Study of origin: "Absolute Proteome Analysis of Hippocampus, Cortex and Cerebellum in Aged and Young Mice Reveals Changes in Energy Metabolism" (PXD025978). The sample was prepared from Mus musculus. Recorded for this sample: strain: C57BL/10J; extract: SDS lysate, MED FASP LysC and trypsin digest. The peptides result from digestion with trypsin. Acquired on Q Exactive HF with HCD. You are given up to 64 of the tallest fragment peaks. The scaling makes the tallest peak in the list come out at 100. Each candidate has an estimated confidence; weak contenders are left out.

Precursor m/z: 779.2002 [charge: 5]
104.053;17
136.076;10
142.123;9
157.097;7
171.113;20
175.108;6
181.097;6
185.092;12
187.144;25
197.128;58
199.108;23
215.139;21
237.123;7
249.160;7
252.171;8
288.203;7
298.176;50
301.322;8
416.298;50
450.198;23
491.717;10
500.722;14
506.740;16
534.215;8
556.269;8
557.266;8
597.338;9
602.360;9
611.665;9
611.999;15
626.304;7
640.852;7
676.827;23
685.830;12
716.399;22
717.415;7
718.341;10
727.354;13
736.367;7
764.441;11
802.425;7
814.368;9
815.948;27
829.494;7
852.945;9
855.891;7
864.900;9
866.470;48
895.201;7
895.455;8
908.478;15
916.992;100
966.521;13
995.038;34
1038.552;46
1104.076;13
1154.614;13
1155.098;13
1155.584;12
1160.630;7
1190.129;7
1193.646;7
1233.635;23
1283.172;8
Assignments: 104.053 -> imm(M) | 136.076 -> imm(Y) | 157.097 -> int GV | 171.113 -> int TP-28 | 181.097 -> int TP-18 | 187.144 -> a2 | 197.128 -> b2-18 | 199.108 -> int TP | 215.139 -> b2 | 298.176 -> b3-18 | 416.298 -> y3 | 602.360 -> y5 | 611.665 -> y16^3 | 611.999 -> y16^3 M+1 | 716.399 -> y6 | 764.441 -> y13^2 | 815.948 -> y14^2 | 829.494 -> y7 | 866.470 -> y15^2 | 908.478 -> y16-17^2 | 916.992 -> y16^2 | 966.521 -> y17^2 | 995.038 -> y18^2 | 1038.552 -> y19^2 | 1104.076 -> y20^2 | 1190.129 -> y22^2 | 1233.635 -> y23^2 | 1283.172 -> y24^2
Candidate: LTTPTYGDLN(deam)HLVSATMSGVTTCLRFPGQLNADLRK [0.65]; alternatively LTTPTYGDLNHLVSATMSGVTTCLRFPGQLNADLRK via the M+1 peak [0.10]
The 1 Da shift has two readings: isotope or deamidation.